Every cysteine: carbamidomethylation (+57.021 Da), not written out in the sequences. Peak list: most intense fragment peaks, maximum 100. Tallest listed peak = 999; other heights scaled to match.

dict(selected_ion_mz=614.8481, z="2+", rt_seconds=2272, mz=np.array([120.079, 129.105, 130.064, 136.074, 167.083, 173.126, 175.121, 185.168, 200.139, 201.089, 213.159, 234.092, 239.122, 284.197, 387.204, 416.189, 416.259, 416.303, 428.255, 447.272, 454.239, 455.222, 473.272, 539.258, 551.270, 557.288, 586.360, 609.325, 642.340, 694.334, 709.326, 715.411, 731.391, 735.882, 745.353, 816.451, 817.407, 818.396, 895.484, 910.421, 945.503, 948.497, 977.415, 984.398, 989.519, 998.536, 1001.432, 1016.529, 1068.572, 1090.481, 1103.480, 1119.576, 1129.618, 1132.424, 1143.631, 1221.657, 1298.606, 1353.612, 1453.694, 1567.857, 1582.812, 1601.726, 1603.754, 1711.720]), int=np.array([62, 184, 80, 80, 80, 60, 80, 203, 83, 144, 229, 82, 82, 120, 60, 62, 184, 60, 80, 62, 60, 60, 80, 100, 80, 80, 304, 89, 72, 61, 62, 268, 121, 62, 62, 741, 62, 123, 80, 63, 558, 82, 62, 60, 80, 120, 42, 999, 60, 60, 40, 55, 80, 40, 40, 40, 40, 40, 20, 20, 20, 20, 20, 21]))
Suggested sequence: VLAETEGILQR
Probability: 0.99
Formula: C53H93N15O18
Theoretical neutral mass: 1227.6823 Da
Precursor mass error: -0.5 ppm
Explained intensity: 55%
Cleavages seen: 8 of 10
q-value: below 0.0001
Observed mass: 1227.682 Da
Fragment assignments:
175.121 → y1
185.168 → a2
201.089 → internal AE
213.159 → b2
284.197 → b3
416.259 → y3
586.360 → y5
715.411 → y6
816.451 → y7
945.503 → y8
998.536 → y9-H2O
1016.529 → y9
1129.618 → y10

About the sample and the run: Organism of origin: Cyprinus carpio. Recorded for this sample: material: skin mucus; treatment: Ichthyophthirius multifiliis exposure by cohabitation; time: 9 days post-exposure; group: exposed 9 days. Digestion was done with trypsin. Note that the instrument was TripleTOF 5600.